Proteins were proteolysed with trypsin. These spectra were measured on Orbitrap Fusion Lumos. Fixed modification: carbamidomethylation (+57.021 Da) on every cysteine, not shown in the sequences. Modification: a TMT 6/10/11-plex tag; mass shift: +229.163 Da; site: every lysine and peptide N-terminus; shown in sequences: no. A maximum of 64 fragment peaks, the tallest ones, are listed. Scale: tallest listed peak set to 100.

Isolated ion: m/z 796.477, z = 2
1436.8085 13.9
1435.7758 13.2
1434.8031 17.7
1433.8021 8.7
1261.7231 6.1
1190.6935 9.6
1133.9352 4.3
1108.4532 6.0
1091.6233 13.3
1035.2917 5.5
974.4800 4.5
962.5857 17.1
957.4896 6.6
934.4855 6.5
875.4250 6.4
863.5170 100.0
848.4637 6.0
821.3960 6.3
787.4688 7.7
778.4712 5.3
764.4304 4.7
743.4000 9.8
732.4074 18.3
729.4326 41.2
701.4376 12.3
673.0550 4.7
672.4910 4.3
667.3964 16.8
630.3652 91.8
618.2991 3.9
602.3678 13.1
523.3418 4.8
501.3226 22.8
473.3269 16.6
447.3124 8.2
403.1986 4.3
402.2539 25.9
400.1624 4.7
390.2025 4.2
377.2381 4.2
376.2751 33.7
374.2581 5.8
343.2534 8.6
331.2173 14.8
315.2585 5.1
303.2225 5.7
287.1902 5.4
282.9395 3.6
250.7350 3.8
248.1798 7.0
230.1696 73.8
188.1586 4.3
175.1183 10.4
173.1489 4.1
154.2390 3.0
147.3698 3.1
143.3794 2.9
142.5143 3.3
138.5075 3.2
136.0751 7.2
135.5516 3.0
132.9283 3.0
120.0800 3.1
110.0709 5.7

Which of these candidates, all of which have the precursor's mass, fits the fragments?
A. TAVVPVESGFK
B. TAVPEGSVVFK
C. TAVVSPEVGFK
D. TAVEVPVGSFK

Select D (TAVEVPVGSFK).

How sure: confident, 99%
Peak labels: 376.28 = y1, 523.34 = y2, 667.40 = y4, 863.52 = y6, 962.59 = y7, 1091.62 = y8, 1190.69 = y9, 1261.72 = y10, 331.22 = b1, 402.25 = b2, 501.32 = b3, 630.37 = b4, 729.43 = b5, 303.22 = a1, 374.26 = a2, 473.33 = a3, 602.37 = a4, 701.44 = a5, 787.47 = parent-H2O 2+, 120.08 = immonium F, 230.17 = cleaved tag